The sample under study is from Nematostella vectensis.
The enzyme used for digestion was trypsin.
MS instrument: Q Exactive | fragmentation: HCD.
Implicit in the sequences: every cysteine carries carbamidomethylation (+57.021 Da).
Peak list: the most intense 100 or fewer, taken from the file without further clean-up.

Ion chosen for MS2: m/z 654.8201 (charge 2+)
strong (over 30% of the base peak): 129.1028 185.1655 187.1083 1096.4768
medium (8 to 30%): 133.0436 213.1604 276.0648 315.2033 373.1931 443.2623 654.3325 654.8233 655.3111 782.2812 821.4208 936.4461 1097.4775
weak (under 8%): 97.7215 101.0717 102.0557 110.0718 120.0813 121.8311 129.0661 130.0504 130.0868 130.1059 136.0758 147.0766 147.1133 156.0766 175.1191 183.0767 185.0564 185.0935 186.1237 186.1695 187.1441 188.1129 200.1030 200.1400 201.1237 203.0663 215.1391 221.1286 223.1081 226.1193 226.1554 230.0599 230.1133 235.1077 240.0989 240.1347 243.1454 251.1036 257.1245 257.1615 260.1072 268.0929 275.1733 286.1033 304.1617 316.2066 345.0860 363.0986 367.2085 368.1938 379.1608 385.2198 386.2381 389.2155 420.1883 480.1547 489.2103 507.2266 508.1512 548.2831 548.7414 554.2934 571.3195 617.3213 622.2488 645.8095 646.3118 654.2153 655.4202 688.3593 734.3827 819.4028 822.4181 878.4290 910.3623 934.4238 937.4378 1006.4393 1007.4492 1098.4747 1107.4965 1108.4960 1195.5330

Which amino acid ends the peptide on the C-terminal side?
It is alanine (A).

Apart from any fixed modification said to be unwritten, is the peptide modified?
No, none to report.

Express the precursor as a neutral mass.
By the relation M = (m/z − 1.00728) × 2, M is 1307.626 Da.

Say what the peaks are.
187.1083 -> y(2)+ | 315.2033 -> y(3)+ | 386.2381 -> y(4)+ | 443.2623 -> y(5)+ | 571.3195 -> y(6)+ | 734.3827 -> y(7)+ | 821.4208 -> y(8)+ | 936.4461 -> y(9)+ | 1096.4768 -> y(10)+ | 548.7414 -> y(10)++ | 1195.5330 -> y(11)+ | 213.1604 -> b(2)+ | 373.1931 -> b(3)+ | 554.2934 -> y(6)-NH3+ | 185.1655 -> a(2)+ | 645.8095 -> prec-H2O++ | 646.3118 -> prec-NH3++ | 129.0661 -> internal GA | 185.0564 -> internal DS-H2O | 200.1400 -> internal AK | 203.0663 -> internal DS | 223.1081 -> internal SY-CO | 226.1554 -> internal KP | 251.1036 -> internal SY | 257.1245 -> internal QGA | 257.1615 -> internal GAK | 260.1072 -> internal VC | 276.0648 -> internal CD | 345.0860 -> internal CDS-H2O | 363.0986 -> internal CDS | 379.1608 -> internal SYQ | 385.2198 -> internal QGAK | 420.1883 -> internal YQGA | 101.0717 -> Q immonium | 133.0436 -> C(cam) immonium | 136.0758 -> Y immonium | 186.1695 -> a(2)+ iso1 | 188.1129 -> y(2)+ iso1 | 316.2066 -> y(3)+ iso1 | 822.4181 -> y(8)+ iso1 | 1097.4775 -> y(10)+ iso1 | 1098.4747 -> y(10)+ iso2

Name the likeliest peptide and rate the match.
LVCDSYQGAKPA
Confidence: 99%